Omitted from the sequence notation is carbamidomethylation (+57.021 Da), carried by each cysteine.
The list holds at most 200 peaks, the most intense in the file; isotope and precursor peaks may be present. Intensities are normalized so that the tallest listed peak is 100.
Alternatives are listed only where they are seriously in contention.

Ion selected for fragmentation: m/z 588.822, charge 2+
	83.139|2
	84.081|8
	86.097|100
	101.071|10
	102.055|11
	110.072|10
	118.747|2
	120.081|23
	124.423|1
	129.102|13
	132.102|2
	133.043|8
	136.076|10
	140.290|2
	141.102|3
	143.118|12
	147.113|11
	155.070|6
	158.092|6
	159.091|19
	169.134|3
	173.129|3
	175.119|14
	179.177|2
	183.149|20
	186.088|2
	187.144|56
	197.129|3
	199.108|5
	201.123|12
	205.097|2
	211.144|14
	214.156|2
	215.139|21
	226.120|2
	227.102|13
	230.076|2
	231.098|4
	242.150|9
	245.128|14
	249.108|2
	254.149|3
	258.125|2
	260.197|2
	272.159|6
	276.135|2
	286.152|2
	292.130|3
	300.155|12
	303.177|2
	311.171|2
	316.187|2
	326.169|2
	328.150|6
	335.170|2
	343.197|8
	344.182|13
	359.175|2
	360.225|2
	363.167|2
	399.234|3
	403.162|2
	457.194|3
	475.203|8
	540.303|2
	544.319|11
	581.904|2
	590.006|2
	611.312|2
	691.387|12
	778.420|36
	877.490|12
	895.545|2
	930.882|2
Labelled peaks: 86.10: L/I immonium; 120.08: F immonium; 158.09: y1-NH3; 175.12: y1; 242.15: int. GAI; 272.16: a3; 276.14: int. FGA; 286.15: y3-NH3; 292.13: int. SFG; 300.16: b3; 303.18: y3; 363.17: int. SFGA; 399.23: y4-NH3; 544.32: y6; 691.39: y7; 778.42: y8; 877.49: y9
Candidate sequences:
  ADLVSFGAIGAR	0.99
Modified residues: none; Chemical formula: C52H85N15O16; Theoretical neutral mass: 1175.6299 Da; Matched intensity: 40%; Cleavages seen: 6 of 11; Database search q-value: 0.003; Protein's organism: Saccharomyces cerevisiae; Specificity: one end was not made by the enzyme

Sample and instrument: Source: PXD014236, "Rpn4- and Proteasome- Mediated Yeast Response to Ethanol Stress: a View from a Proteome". Taxonomy: Saccharomyces cerevisiae. Cells lysed by sonication in ProteaseMAX, reduced, alkylated, trypsin digested, desalted on Oasis HLB. Nano LC C18 (120 min gradient) on Q Exactive HF, DDA top 15. Protease used: trypsin. The instrument in this experiment was Q Exactive HF.